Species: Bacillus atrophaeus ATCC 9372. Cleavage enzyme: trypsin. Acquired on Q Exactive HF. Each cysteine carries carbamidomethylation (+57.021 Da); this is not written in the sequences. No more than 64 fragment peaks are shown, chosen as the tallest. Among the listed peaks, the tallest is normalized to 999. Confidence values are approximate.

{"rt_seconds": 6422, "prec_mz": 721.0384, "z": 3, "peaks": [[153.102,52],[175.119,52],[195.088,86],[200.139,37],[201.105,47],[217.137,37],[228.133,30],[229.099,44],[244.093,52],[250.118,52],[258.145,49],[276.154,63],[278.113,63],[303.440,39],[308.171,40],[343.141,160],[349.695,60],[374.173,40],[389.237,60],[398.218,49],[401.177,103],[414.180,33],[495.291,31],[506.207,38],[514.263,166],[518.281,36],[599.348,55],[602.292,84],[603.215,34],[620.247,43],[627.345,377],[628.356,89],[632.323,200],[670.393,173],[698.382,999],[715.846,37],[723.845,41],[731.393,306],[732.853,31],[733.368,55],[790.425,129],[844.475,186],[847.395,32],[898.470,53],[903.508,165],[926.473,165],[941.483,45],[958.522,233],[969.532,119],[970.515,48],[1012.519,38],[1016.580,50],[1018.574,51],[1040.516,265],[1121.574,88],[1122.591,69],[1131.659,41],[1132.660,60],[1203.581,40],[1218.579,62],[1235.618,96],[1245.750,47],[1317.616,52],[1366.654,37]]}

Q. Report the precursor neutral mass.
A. The calculation (m/z − 1.00728) × 3 returns 2160.093 Da.

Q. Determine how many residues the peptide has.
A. Peptide length = 18 residues.

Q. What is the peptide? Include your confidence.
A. REDLIAPMNYNLVNEIEK
Match confidence: 0.99

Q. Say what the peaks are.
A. 200.139 -> internal-NL-CO, 201.105 -> internal-PM-CO, 228.133 -> internal-NL, 229.099 -> internal-PM, 244.093 -> internal-NE, 250.118 -> internal-NY-CO, 258.145 -> y2-H2O, 276.154 -> y2, 278.113 -> internal-NY, 343.141 -> internal-PMN, 349.695 -> b6++, 389.237 -> y3, 398.218 -> b7++, 401.177 -> b3, 414.180 -> internal-APMN, 506.207 -> internal-PMNY, 514.263 -> b4, 518.281 -> y4, 599.348 -> a5, 602.292 -> b10++, 620.247 -> internal-PMNYN, 627.345 -> b5, 632.323 -> y5, 698.382 -> b6, 715.846 -> b12++, 723.845 -> y12-NH3++, 731.393 -> y6, 844.475 -> y7, 926.473 -> b8, 941.483 -> y8-NH3, 958.522 -> y8, 1012.519 -> a9, 1040.516 -> b9, 1121.574 -> y9, 1203.581 -> b10, 1218.579 -> y10-NH3, 1235.618 -> y10, 1317.616 -> b11, 1366.654 -> y11

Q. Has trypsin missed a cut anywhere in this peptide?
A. 1 skipped, after R1.

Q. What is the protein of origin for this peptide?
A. Acyl-coenzyme A synthetase (BATR1942_12515, A0ABM5LZX6), residues 4 to 21.

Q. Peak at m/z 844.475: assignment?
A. At m/z 844.475 the ion is y7, which denotes the last 7 residues (LVNEIEK), charge 1+.